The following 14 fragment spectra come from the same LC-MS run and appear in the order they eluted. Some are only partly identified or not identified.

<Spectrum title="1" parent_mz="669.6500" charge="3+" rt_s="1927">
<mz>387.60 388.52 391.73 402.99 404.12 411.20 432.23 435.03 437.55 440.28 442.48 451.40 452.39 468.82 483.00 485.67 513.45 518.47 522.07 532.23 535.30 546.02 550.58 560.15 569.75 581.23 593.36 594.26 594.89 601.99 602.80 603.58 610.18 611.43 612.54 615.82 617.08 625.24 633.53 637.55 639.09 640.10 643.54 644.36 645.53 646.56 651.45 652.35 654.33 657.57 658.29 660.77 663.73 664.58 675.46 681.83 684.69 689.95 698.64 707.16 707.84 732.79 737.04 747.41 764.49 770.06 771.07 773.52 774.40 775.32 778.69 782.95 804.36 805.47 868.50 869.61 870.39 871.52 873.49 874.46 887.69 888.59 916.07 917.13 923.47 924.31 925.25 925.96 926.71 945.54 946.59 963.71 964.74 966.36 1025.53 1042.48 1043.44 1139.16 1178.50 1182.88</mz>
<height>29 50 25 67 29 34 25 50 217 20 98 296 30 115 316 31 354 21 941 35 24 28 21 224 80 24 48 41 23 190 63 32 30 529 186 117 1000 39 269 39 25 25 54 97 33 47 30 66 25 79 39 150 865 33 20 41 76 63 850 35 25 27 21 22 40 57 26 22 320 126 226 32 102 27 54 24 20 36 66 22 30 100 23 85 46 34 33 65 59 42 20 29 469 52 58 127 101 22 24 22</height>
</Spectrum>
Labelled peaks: 451.40 y1; 611.43 y2; 774.40 y3; 888.59 y4; 945.54 y5; 1042.48 y6; 522.07 y6++; 601.99 y7++; 442.48 b1; 513.45 b2; 644.36 b3; 804.36 b4; 483.00 b5++; 560.15 b7++; 617.08 b8++; 698.64 b9++; 778.69 b10++; 663.73 p-H2O+++; 452.39 y1 isotope; 612.54 y2 isotope; 645.53 b3 isotope; 775.32 y3 isotope; 805.47 b4 isotope; 1043.44 y6 isotope
Matches: {"[TMTpro]-HAMC[Carbamidomethyl]C[Carbamidomethyl]PGNYC[Carbamidomethyl]K[TMTpro] isolated at M+1": "99%"}
Modified residues: a TMTpro tag on the N-terminus, carbamidomethylation on C4, carbamidomethylation on C5, carbamidomethylation on C10 and a TMTpro tag on K11
Monoisotopic mass: 2004.9288 Da
Share of listed intensity explained: 64%
Observed mass: 2005.928 Da (M+1 peak)

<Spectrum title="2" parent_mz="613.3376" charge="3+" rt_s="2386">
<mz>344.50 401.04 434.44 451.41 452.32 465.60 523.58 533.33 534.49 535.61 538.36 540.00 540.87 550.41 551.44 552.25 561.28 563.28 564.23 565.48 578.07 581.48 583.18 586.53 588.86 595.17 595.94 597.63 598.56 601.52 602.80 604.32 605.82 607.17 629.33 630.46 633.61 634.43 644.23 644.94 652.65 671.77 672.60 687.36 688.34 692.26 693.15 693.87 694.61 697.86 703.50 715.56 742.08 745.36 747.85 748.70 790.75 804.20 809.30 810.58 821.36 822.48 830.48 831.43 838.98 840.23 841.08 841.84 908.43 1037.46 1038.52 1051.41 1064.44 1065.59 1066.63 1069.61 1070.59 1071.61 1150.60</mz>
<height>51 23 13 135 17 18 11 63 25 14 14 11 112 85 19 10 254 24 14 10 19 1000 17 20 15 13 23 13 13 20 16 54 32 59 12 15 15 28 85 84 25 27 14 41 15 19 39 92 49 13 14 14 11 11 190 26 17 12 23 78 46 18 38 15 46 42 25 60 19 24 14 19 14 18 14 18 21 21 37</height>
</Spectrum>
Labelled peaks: 451.41 y1; 550.41 y2; 687.36 y3; 344.50 y3++; 652.65 y9++; 1037.46 b7; 1150.60 b8; 644.23 b9++; 693.87 b10++; 533.33 y2-NH3; 604.32 b3-NH3; 607.17 p-H2O+++; 452.32 y1 isotope; 551.44 y2 isotope; 688.34 y3 isotope; 1038.52 b7 isotope
Matches: {"[TMTpro]-NDSTADELHVK[TMTpro] isolated at M+1": "98%"}
Modified residues: a TMTpro tag on the N-terminus and a TMTpro tag on K11
Monoisotopic mass: 1835.9874 Da
Share of listed intensity explained: 22%
Observed mass: 1836.991 Da (M+1 peak)

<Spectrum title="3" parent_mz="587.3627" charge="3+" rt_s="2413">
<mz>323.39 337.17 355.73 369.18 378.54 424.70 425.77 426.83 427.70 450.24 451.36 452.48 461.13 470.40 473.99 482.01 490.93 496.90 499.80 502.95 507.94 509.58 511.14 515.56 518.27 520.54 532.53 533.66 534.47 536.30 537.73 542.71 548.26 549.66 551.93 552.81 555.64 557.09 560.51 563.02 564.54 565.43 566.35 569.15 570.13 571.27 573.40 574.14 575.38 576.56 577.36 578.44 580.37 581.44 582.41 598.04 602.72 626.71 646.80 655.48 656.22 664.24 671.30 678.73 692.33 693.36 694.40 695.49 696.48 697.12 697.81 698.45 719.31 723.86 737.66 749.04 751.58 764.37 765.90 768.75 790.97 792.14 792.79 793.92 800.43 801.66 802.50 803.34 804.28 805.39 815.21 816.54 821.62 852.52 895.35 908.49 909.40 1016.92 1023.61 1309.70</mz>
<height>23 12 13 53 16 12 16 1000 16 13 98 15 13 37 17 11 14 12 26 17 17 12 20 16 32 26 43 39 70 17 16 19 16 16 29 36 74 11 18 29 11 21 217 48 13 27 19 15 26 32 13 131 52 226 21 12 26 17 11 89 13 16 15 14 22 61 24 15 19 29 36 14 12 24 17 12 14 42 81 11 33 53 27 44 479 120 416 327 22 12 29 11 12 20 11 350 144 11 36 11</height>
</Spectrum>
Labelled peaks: 451.36 y1; 580.37 y2; 693.36 y3; 764.37 y4; 908.49 y6; 1023.61 y7; 369.18 b1++; 852.52 b2; 426.83 b2++; 470.40 b3++; 534.47 b5++; 655.48 b7++; 581.44 p-H2O+++; 452.48 y1 isotope; 694.40 y3 isotope; 909.40 y6 isotope
Matches: {"[TMTpro]-K[TMTpro]N[Deamidated]SGALEK[TMTpro]": "99%"}
Modified residues: a TMTpro tag on the N-terminus, a TMTpro tag on K1, deamidation on N2 and a TMTpro tag on K8
Monoisotopic mass: 1759.0661 Da
Share of listed intensity explained: 41%
Observed mass: 1759.066 Da

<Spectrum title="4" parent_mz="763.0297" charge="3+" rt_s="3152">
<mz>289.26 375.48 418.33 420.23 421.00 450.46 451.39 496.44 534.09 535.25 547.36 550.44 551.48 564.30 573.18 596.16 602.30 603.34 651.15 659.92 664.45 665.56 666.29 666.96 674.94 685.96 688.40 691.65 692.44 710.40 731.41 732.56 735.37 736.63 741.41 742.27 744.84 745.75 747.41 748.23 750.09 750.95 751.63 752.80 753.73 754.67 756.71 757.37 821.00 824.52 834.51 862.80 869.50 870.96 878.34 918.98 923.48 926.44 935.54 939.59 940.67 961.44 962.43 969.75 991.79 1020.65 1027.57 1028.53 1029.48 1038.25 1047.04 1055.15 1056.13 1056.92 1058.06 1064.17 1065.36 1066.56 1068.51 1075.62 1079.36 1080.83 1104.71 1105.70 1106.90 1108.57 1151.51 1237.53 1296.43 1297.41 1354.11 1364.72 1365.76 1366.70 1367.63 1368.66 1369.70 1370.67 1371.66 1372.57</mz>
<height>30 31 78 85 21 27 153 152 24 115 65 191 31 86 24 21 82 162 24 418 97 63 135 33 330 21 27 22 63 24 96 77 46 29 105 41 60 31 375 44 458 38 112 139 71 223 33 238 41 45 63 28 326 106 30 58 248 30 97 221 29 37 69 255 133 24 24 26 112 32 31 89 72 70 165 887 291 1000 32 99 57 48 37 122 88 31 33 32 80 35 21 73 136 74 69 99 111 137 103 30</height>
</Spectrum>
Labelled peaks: no ion series assigned
Matches: no confident match
Observed mass: 2286.067 Da

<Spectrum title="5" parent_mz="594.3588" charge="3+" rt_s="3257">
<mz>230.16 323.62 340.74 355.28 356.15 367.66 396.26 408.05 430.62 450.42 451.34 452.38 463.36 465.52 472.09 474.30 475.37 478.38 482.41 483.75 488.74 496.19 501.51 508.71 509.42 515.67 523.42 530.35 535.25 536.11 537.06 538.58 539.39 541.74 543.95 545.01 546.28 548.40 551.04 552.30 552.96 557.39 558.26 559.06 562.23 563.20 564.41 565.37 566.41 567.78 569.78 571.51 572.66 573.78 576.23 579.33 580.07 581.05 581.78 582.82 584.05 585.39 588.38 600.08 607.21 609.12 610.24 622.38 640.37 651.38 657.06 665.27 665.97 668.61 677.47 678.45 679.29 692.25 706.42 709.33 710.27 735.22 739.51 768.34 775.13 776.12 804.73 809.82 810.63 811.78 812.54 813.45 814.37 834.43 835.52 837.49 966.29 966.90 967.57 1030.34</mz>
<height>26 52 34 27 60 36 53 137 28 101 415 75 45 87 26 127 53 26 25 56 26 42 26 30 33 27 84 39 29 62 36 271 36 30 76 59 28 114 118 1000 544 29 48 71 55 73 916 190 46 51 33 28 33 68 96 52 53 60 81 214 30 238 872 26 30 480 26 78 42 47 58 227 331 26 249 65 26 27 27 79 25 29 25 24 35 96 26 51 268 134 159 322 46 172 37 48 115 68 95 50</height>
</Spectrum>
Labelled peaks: 451.34 y1; 564.41 y2; 677.47 y3; 408.05 y4++; 709.33 b3; 837.49 b4; 966.29 b5; 552.30 b6++; 609.12 b7++; 665.27 b8++; 588.38 p-H2O+++; 452.38 y1 isotope; 565.37 y2 isotope; 678.45 y3 isotope; 710.27 b3 isotope
Matches: {"[TMTpro]-YLQQEHIIK[TMTpro] isolated at M+1": "99%"}
Modified residues: a TMTpro tag on the N-terminus and a TMTpro tag on K9
Monoisotopic mass: 1779.0540 Da
Share of listed intensity explained: 44%
Observed mass: 1780.055 Da (M+1 peak)

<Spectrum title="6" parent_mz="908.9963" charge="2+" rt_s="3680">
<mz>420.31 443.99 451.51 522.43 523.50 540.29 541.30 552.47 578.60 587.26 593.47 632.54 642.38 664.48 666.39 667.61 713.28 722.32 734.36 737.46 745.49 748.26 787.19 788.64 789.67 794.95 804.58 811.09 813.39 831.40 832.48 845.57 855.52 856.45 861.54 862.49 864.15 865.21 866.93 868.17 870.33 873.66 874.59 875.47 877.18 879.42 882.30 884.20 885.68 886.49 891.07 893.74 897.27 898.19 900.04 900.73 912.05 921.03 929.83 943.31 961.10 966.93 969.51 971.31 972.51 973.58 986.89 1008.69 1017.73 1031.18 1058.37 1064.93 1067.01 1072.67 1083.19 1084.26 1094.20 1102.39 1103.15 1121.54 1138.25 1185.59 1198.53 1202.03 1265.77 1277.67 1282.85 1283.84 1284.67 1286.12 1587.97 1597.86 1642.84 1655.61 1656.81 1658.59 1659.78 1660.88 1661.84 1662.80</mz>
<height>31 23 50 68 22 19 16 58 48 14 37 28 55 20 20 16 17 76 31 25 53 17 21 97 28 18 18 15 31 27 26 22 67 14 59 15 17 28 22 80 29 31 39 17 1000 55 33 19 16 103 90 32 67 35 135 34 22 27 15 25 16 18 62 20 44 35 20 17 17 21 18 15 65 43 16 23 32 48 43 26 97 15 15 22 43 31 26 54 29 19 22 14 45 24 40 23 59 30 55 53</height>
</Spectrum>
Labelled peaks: 451.51 y1; 552.47 y2; 1072.67 y6; 420.31 b1; 632.54 b3; 745.49 b4; 874.59 b5; 1265.77 b8; 900.04 p-H2O++; 875.47 b5 isotope
Matches: {"[TMTpro]-DIVIEM[Oxidation]EDTK[TMTpro]": "85%"}
Modified residues: a TMTpro tag on the N-terminus, oxidation on M6 and a TMTpro tag on K10
Monoisotopic mass: 1815.9785 Da
Share of listed intensity explained: 11%
Observed mass: 1815.978 Da

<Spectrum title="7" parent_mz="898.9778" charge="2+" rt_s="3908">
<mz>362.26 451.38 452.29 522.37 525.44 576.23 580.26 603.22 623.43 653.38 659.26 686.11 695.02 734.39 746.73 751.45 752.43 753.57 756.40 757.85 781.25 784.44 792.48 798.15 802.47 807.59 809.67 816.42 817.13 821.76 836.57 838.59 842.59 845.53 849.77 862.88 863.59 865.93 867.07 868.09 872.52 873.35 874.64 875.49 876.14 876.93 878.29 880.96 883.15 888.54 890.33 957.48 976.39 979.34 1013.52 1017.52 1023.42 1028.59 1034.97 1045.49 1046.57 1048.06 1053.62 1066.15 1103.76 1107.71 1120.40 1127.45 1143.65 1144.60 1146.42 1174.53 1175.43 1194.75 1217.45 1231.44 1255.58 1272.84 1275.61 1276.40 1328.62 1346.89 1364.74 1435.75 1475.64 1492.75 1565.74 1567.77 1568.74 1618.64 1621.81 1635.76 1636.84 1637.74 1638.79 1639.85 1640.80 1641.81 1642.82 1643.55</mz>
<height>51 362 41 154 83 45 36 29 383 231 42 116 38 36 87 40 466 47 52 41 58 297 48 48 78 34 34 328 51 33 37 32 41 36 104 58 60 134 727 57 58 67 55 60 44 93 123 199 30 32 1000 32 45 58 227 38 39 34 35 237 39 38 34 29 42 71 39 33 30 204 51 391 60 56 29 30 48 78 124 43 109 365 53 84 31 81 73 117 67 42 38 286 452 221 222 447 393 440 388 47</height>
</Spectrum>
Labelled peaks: 451.38 y1; 522.37 y2; 623.43 y3; 752.43 y4; 1013.52 y6; 1144.60 y7; 1435.75 y9; 362.26 b1; 525.44 b2; 653.38 b3; 784.44 b4; 1045.49 b6; 1174.53 b7; 1275.61 b8; 734.39 y4-H2O; 1255.58 y8-NH3; 1028.59 b6-NH3; 1328.62 b9-H2O; 756.40 a4; 1017.52 a6; 890.33 p-H2O++; 452.29 y1 isotope; 753.57 y4 isotope; 1046.57 b6 isotope; 1175.43 b7 isotope
Matches: {"[TMTpro]-GYQMNFETAK[TMTpro]": "99%"}
Modified residues: a TMTpro tag on the N-terminus and a TMTpro tag on K10
Monoisotopic mass: 1795.9424 Da
Share of listed intensity explained: 38%
Observed mass: 1795.941 Da

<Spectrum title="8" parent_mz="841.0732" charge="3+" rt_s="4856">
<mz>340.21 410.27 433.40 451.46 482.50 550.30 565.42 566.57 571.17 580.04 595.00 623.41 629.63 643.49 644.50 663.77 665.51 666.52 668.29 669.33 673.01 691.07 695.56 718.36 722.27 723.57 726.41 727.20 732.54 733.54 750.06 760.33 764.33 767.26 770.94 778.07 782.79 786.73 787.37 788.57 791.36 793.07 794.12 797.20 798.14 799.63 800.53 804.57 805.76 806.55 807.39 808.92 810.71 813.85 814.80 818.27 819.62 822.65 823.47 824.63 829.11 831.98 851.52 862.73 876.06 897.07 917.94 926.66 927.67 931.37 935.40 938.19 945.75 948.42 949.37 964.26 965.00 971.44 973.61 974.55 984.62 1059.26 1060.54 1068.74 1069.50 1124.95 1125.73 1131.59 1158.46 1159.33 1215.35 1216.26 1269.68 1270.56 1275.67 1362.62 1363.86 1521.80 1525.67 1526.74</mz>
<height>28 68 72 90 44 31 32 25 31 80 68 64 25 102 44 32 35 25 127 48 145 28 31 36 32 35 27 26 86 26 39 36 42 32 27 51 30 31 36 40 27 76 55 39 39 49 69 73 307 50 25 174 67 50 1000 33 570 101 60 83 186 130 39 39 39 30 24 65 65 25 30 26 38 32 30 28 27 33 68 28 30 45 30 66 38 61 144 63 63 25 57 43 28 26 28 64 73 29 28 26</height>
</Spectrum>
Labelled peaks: 668.29 y5; 623.41 b4; 935.40 b7; 732.54 b12-H2O++; 669.33 y5 isotope
Matches: {"[TMTpro]-SGSSPSQSPC[Carbamidomethyl]SDLEEPWLPR isolated at M+1": "55%"}
Observed mass: 2520.198 Da (M+1 peak)

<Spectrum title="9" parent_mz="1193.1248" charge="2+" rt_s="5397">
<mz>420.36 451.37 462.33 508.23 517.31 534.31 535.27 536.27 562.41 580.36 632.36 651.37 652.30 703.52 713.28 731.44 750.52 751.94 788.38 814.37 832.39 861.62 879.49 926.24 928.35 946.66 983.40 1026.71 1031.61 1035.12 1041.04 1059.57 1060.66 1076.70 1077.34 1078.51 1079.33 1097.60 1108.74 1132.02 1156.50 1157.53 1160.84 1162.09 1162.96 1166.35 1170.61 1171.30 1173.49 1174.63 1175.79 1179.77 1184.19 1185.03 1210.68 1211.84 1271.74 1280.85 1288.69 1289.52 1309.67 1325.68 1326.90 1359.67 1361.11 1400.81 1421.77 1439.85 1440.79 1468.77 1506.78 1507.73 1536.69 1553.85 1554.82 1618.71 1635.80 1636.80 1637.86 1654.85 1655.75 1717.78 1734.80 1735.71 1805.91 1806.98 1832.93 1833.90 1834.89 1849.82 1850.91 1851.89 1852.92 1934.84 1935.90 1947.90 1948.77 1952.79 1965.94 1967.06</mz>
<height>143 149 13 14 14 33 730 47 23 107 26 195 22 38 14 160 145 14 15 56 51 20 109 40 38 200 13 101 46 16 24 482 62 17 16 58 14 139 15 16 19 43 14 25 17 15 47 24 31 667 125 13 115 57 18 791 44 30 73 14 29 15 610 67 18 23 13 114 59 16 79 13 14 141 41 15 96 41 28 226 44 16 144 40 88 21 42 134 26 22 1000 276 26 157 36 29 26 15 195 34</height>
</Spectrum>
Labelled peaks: 451.37 y1; 580.36 y2; 651.37 y3; 750.52 y4; 879.49 y5; 1026.71 y6; 1097.60 y7; 1211.84 y8; 1326.90 y9; 1439.85 y10; 1553.85 y11; 1654.85 y12; 1850.91 y14; 926.24 y14++; 1965.94 y15; 420.36 b1; 535.27 b2; 632.36 b3; 731.44 b4; 832.39 b5; 946.66 b6; 1059.57 b7; 1174.63 b8; 1288.69 b9; 1359.67 b10; 1506.78 b11; 1635.80 b12; 1734.80 b13; 1805.91 b14; 1934.84 b15; 562.41 y2-H2O; 861.62 y5-H2O; 1309.67 y9-NH3; 1421.77 y10-H2O; 1832.93 y14-H2O; 1833.90 y14-NH3; 517.31 b2-H2O; 814.37 b5-H2O; 928.35 b6-H2O; 1157.53 b8-NH3; 1271.74 b9-NH3; 703.52 a4; 1031.61 a7; 1184.19 p-H2O++; 536.27 b2 isotope; 652.30 y3 isotope; 1060.66 b7 isotope; 1175.79 b8 isotope; 1289.52 b9 isotope; 1440.79 y10 isotope; 1507.73 b11 isotope; 1554.82 y11 isotope; 1655.75 y12 isotope; 1735.71 b13 isotope; 1806.98 b14 isotope; 1834.89 y14-NH3 isotope; 1851.89 y14 isotope; 1935.90 b15 isotope; 1967.06 y15 isotope
Matches: {"[TMTpro]-DDPVTNLN[Deamidated]NAFEVAEK[TMTpro]": "98%"}
Modified residues: a TMTpro tag on the N-terminus, deamidation on N8 and a TMTpro tag on K16
Monoisotopic mass: 2384.2357 Da
Share of listed intensity explained: 91%
Observed mass: 2384.235 Da

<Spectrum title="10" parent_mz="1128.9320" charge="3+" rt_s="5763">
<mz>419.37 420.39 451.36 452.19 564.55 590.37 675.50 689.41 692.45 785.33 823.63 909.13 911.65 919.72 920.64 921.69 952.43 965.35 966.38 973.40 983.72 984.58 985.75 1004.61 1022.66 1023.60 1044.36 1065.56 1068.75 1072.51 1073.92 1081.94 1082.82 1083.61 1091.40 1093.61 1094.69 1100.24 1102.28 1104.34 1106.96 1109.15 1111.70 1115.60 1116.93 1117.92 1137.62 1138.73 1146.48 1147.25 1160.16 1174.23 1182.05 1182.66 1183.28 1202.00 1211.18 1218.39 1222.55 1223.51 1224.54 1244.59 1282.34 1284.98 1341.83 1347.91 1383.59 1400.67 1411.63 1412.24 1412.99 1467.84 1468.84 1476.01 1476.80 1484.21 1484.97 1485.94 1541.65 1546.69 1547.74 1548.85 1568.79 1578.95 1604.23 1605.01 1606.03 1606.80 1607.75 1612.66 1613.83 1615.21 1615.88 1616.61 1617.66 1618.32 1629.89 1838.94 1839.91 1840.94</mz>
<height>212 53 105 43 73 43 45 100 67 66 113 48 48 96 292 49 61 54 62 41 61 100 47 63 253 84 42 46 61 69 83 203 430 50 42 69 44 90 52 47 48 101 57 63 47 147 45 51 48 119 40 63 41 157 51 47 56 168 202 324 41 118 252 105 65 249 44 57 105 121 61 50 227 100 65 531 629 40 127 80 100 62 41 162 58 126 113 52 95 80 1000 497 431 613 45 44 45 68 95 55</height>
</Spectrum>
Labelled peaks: 451.36 y1; 564.55 y2; 692.45 y3; 823.63 y4; 1022.66 y6; 689.41 y9++; 909.13 y13++; 1484.21 y23++; 419.37 b1; 1093.61 b7; 1244.59 b8; 1568.79 b11; 1068.75 b16++; 1411.63 b22++; 1467.84 b23++; 675.50 y3-NH3; 420.39 b1 isotope; 452.19 y1 isotope; 1023.60 y6 isotope; 1094.69 b7 isotope
Matches: {"[TMTpro]-NPSTNFQEPVQPLTQQQVAQMQLK[TMTpro], carrying a sodium ion in place of a proton (+21.982 Da) at an undetermined site": "40%"}
Observed mass: 3383.774 Da

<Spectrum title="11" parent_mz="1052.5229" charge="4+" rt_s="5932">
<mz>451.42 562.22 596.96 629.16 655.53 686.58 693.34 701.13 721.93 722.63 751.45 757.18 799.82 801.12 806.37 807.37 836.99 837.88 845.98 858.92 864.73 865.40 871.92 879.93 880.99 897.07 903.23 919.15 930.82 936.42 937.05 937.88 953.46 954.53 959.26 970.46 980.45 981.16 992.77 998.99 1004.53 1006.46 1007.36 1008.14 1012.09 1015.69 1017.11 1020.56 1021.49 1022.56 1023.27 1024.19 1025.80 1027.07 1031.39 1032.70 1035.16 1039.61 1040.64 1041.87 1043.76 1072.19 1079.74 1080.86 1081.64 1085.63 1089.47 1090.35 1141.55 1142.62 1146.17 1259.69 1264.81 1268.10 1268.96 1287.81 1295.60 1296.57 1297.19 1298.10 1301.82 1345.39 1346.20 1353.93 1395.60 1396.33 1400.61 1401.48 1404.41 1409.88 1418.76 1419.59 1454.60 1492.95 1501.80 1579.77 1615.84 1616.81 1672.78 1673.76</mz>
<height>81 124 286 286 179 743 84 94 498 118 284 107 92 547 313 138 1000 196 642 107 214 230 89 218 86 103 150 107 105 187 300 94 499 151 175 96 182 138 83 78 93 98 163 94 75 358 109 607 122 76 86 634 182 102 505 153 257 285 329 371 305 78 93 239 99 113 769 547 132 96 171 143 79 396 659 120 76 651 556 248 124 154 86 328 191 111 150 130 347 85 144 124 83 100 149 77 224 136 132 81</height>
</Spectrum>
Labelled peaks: 451.42 y1; 970.46 y3; 1085.63 y4; 686.58 y7++; 721.93 y8++; 801.12 y10++; 1024.19 y15++; 1089.47 y16++; 1146.17 y17++; 1268.10 y19++; 845.98 y19+++; 1296.57 y20++; 1353.93 y21++; 1404.41 y22++; 693.34 b4; 806.37 b5; 953.46 b6; 1040.64 b7; 1141.55 b8; 1400.61 b10; 1501.80 b11; 1615.84 b12; 1672.78 b13; 1015.69 b16++; 1268.96 b21++; 1418.76 b25++; 1072.19 b17-H2O++; 1409.88 b25-H2O++; 807.37 b5 isotope; 954.53 b6 isotope; 1142.62 b8 isotope; 1401.48 b10 isotope; 1616.81 b12 isotope; 1673.76 b13 isotope
Matches: {"[TMTpro]-GSDELFSTC[Carbamidomethyl]VTNGPFIMSSNSASAAN[Deamidated]GNDSK[TMTpro]K[TMTpro]": "70%", "[TMTpro]-GSDELFSTC[Carbamidomethyl]VTNGPFIMSSNSASAANGN[Deamidated]DSK[TMTpro]K[TMTpro]": "20%"}
Localization is not certain.
Observed mass: 4206.062 Da

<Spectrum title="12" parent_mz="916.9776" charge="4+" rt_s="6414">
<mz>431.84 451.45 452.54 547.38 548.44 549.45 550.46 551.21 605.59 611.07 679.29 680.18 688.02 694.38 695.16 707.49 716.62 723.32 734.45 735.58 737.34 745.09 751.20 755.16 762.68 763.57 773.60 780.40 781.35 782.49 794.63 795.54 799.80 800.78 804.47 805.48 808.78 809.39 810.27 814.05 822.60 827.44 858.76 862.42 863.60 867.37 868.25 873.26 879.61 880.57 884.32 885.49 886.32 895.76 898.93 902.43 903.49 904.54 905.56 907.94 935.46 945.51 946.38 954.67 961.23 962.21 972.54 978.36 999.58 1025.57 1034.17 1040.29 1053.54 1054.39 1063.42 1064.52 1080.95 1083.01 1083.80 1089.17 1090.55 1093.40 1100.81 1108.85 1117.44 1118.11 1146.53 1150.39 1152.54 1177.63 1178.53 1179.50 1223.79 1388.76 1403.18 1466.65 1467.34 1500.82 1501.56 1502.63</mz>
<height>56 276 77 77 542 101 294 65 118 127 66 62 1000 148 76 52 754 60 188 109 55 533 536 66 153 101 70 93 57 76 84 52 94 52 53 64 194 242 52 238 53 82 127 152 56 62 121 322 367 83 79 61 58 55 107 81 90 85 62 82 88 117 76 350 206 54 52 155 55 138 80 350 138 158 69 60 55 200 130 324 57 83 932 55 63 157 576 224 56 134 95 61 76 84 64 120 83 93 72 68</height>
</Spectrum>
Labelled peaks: 451.45 y1; 548.44 y2; 605.59 y3; 734.45 y4; 805.48 y5; 862.42 y6; 431.84 y6++; 611.07 y10++; 688.02 y12++; 745.09 y14++; 780.40 y15++; 809.39 y16++; 873.26 y17++; 954.67 y18++; 1083.01 y21++; 547.38 b2; 804.47 b4; 903.49 b5; 1177.63 b7; 1500.82 b10; 751.20 b10++; 879.61 b13++; 1053.54 b16++; 1089.17 b17++; 1146.53 b19++; 1466.65 b27++; 716.62 y13++ or y4-H2O; 452.54 y1 isotope; 549.45 y2 isotope; 735.58 y4 isotope; 863.60 y6 isotope; 1178.53 b7 isotope
Matches: {"[TMTpro]-ELEQVC[Carbamidomethyl]NPIISGLYQGAGGPGPGGFGAQ[Deamidated]GPK[TMTpro]": "98%"}
Modified residues: a TMTpro tag on the N-terminus, carbamidomethylation on C6, deamidation on Q28 and a TMTpro tag on K31
Monoisotopic mass: 3663.8852 Da
Share of listed intensity explained: 52%
Observed mass: 3663.881 Da

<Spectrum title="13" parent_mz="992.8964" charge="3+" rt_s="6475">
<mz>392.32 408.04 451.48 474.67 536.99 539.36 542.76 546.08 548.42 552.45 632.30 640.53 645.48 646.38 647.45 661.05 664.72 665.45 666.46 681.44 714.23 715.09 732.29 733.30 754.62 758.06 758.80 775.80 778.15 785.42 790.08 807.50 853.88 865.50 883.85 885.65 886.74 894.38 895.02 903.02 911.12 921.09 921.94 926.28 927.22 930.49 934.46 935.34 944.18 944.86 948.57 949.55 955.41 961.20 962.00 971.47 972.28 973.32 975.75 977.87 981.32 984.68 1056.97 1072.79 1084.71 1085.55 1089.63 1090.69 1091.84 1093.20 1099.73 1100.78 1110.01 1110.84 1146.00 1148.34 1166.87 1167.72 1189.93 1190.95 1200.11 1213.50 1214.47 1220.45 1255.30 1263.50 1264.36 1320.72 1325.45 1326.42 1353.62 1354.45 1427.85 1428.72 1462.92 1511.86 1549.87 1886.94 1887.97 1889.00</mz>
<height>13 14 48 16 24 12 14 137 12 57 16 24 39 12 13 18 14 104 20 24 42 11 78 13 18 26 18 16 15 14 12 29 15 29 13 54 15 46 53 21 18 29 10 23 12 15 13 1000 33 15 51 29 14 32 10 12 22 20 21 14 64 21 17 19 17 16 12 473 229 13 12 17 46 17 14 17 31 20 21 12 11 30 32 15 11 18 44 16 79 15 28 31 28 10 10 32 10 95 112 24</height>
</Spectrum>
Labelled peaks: 451.48 y1; 552.45 y2; 665.45 y3; 865.50 y5; 1090.69 y7; 546.08 y7++; 1189.93 y8; 1427.85 b11; 758.06 b12++; 894.38 b15++; 1886.94 b16; 944.18 b16++; 975.75 y6-H2O; 885.65 b15-H2O++; 935.34 b16-H2O++; 666.46 y3 isotope; 1091.84 y7 isotope; 1190.95 y8 isotope; 1428.72 b11 isotope; 1887.97 b16 isotope
Matches: {"[TMTpro]-SLNLPAAIEDVSGDTVPQSILTK[TMTpro]": "99%"}
Modified residues: a TMTpro tag on the N-terminus and a TMTpro tag on K23
Monoisotopic mass: 2975.6676 Da
Share of listed intensity explained: 59%
Observed mass: 2975.667 Da

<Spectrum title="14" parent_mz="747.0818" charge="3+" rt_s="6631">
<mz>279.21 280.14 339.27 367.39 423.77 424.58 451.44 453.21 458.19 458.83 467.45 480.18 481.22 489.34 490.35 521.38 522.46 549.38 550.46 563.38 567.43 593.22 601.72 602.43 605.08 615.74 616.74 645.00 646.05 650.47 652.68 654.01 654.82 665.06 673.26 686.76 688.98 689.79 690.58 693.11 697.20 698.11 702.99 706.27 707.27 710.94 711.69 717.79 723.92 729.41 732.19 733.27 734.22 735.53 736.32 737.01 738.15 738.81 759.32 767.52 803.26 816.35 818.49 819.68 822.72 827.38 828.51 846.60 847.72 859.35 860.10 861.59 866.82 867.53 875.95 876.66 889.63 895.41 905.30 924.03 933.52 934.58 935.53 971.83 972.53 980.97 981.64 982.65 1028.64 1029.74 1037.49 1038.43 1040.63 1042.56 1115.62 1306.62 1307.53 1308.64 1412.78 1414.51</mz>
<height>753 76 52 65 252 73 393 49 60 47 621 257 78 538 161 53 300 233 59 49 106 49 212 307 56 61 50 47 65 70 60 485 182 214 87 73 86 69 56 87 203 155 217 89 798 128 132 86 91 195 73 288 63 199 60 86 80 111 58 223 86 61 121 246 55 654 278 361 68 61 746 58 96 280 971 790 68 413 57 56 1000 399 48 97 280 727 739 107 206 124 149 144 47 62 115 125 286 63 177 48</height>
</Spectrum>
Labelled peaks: 279.21 y2; 489.34 y4; 602.43 y5; 827.38 y7; 1306.62 y12; 846.60 b5; 933.52 b6; 467.45 b6++; 650.47 b10++; 1412.78 b11; 707.27 b11++; 819.68 b13++; 875.95 b14++; 980.97 b16++; 847.72 b5 isotope; 934.58 b6 isotope
Matches: {"[TMTpro]-NVSQLSPDGPLPQLPLPY": "99%"}
Modified residues: a TMTpro tag on the N-terminus
Monoisotopic mass: 2238.2221 Da
Share of listed intensity explained: 38%
Observed mass: 2238.224 Da

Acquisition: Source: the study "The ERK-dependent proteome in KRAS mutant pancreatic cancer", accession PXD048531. Sample origin: Homo sapiens. Digestion was done with trypsin. Setup: Orbitrap Fusion Lumos, CID. Fragment tolerance: 0.5 m/z.